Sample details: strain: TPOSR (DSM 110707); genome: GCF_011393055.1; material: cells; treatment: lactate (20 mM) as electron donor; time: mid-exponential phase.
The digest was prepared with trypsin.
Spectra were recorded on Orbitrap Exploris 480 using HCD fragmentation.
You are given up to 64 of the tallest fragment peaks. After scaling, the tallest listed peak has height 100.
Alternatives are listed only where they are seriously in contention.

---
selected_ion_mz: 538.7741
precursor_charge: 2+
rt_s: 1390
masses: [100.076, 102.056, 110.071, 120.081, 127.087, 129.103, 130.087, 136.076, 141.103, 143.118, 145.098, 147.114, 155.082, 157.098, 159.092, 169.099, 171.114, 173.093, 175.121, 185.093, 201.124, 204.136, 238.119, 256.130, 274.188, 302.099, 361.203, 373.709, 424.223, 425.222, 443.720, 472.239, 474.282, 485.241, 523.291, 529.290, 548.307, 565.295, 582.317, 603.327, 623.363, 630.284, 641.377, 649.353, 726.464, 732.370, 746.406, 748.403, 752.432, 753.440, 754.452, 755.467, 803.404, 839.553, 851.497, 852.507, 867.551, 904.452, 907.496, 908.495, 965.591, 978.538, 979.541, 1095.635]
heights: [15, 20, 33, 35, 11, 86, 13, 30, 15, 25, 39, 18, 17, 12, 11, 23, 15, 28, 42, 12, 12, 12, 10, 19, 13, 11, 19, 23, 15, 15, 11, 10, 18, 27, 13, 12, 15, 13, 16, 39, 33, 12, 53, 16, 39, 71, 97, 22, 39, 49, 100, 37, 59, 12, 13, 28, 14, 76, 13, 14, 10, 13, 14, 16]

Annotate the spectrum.
175.121 y1 +R, 361.203 y2 +W, 474.282 y3 +I, 603.327 y4 +E, 732.370 y5 +E, 803.404 y6 +A, 904.452 y7 +T, 173.093 b2 +AT, 443.720 y7-H2O++, 155.082 b2-H2O, 256.130 b3-H2O, 145.098 a2, 102.056 immonium E, 159.092 immonium W

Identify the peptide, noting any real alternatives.
ATTAEEIWR
Reliability: 99%